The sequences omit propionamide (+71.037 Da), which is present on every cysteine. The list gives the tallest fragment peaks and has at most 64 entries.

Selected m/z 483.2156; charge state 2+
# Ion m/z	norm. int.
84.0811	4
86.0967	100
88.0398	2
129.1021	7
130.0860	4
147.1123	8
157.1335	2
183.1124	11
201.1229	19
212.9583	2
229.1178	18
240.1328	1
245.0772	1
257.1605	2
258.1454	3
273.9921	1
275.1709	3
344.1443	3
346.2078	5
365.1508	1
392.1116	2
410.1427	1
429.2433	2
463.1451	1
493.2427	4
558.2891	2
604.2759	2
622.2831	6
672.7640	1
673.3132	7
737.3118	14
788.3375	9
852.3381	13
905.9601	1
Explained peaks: 147.1123 y(1); 275.1709 y(2); 346.2078 y(3); 493.2427 y(4); 622.2831 y(5); 737.3118 y(6); 852.3381 y(7); 229.1178 b(2); 344.1443 b(3); 129.1021 y(1)-H2O; 130.0860 y(1)-NH3; 257.1605 y(2)-H2O; 258.1454 y(2)-NH3; 429.2433 y(4)-CH4SO; 558.2891 y(5)-CH4SO; 604.2759 y(5)-H2O; 673.3132 y(6)-CH4SO; 788.3375 y(7)-CH4SO; 201.1229 a(2); 245.0772 int. DE; 392.1116 int. DEM[Oxidation]; 463.1451 int. DEM[Oxidation]A; 84.0811 Imm-K-NH3; 86.0967 Imm-L/I; 88.0398 Imm-D
Best match: LDDEM[Oxidation]AQK
Assignment confidence: almost certain, 99%
Modified residues: oxidation on M5
Elemental formula: C38H64N10O17S
Calculated mass: 964.4172 Da
Precursor mass error: -0.5 ppm
Share of listed intensity explained: 92%
Bond coverage: 7 of 7
From protein: Myosin-11 (MYH11, A0A3Q1LWN6)
Measured neutral mass: 964.417 Da
Residues whose order the peaks leave open: none

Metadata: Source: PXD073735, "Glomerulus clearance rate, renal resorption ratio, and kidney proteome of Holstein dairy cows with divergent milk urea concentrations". The sample originates from Bos taurus. Recorded for this sample: strain: German Holstein; material: kidney cortex and medulla; medium: total mixed ration, 15% crude protein. Protein digestion was performed with trypsin. Instrument = Q Exactive HF.